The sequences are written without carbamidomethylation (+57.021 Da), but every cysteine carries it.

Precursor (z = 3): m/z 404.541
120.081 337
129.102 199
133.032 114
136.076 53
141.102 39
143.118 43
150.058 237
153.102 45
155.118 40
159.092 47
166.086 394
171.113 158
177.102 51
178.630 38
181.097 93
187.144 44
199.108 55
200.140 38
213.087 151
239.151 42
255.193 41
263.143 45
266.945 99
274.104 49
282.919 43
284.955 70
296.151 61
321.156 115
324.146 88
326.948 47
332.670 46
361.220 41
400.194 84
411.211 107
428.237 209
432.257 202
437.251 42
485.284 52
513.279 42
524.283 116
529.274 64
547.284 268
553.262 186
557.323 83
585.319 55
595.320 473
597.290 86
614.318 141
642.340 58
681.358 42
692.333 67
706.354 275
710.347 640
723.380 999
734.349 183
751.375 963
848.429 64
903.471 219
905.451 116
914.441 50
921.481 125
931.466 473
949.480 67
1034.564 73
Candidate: RRDWHPTLM (confident)
Theoretical neutral mass: 1210.6029 Da | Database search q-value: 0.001 | Protein match: Mitochondrial Ribosomal Protein, Small (mrps-30, O61818) | Organism: Caenorhabditis elegans | Termini: one end was not made by the enzyme | Stretches of unproven order: R1-D3
Labelled peaks: y1 (150.058), imm W (159.092), y2 (263.143), b3-17 (411.211), b3 (428.237), b4-17 (597.290), b4 (614.318), a5 (723.380), b5-17 (734.349), b5 (751.375), b6 (848.429), a7 (921.481), b7-18 (931.466), b7 (949.480)

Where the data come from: This sample is of Caenorhabditis elegans origin. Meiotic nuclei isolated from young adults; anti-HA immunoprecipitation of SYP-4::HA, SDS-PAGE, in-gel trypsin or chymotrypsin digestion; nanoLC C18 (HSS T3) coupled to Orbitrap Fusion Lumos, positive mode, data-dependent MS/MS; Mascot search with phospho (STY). Peptides were generated by digestion with chymotrypsin.